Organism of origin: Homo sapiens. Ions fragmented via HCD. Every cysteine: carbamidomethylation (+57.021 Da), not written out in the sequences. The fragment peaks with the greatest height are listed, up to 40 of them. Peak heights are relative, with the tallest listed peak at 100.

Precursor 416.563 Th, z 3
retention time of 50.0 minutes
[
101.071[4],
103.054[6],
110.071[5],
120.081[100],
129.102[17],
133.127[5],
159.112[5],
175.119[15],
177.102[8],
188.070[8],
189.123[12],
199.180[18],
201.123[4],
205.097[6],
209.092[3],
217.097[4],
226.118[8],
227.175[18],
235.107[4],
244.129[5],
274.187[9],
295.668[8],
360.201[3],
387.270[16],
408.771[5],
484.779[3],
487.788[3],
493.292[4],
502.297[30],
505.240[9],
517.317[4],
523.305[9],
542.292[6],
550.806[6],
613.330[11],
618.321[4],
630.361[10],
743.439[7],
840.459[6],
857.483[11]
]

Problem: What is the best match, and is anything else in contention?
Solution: FDKNLQDLVR, probability 99%

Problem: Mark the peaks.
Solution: y1 = 175.119, y2 = 274.187, y3 = 387.270, y4 = 502.297, y5 = 630.361, y6 = 743.439, y7 = 857.483, y8++ = 493.292, y9++ = 550.806, b4 = 505.240, b5 = 618.321, y5-NH3 = 613.330, y7-NH3 = 840.459, y8-NH3++ = 484.779, y9-NH3++ = 542.292, a2 = 235.107, int. DK = 244.129, Q immonium = 101.071, F immonium = 120.081

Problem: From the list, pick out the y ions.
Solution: y1, y2, y3, y4, y5, y6, y7, y8 and y9.